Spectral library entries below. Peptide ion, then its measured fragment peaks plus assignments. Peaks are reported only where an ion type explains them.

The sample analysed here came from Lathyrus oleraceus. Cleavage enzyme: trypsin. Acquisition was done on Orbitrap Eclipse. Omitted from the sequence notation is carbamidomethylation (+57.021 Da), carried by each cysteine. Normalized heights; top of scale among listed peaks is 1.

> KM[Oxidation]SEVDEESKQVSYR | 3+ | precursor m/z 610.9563
102.054,0.04 "E immonium"
136.075,0.05 "Y immonium"
175.118,0.15 "y1"
189.086,0.04 "internal SE-CO"
212.138,0.12 "b2-CH4SO"
216.133,0.15 "internal SK"
217.081,0.10 "internal SE"
235.074,0.08 "internal M[Oxidation]S"
276.137,0.06 "b2"
317.668,0.07 "y5-H2O²⁺"
338.182,0.08 "y2"
364.117,0.06 "internal M[Oxidation]SE"
390.721,0.10 "y6²⁺"
425.214,0.38 "y3"
434.237,0.19 "y7²⁺"
489.754,0.07 "y8-H2O²⁺"
498.760,0.10 "y8²⁺"
524.282,0.58 "y4"
554.275,0.16 "y9-H2O²⁺"
563.279,0.17 "y9²⁺"
589.623,0.41 "parent-CH4SO³⁺"
591.279,0.08 "b5"
604.954,0.07 "parent-H2O³⁺"
605.279,0.36 "parent-NH3³⁺"
620.794,0.14 "y10²⁺"
634.326,0.07 "y5-H2O"
635.316,0.10 "y5-NH3"
642.309,0.08 "b6-CH4SO"
652.340,1.00 "y5"
654.297,0.05 "b11²⁺"
670.327,0.24 "y11²⁺"
706.307,0.19 "b6"
725.849,0.05 "y12-H2O²⁺"
734.850,0.11 "y12²⁺"
769.362,0.10 "y13-H2O²⁺"
769.853,0.06 "y13-NH3²⁺"
771.347,0.08 "b7-CH4SO"
778.365,0.57 "y13²⁺"
780.435,0.23 "y6"
819.883,0.40 "y14-CH4SO²⁺"
835.349,0.13 "b7"
842.878,0.06 "y14-H2O²⁺"
851.883,0.28 "y14²⁺"
867.468,0.44 "y7"
900.394,0.07 "b8-CH4SO"
964.394,0.12 "b8"
987.430,0.06 "b9-CH4SO"
996.509,0.19 "y8"
1051.425,0.08 "b9"
1125.550,0.12 "y9"
1179.514,0.07 "b10"
1222.568,0.05 "y10-H2O"
1240.581,0.23 "y10"
1339.651,0.10 "y11"
Confidence: 0.99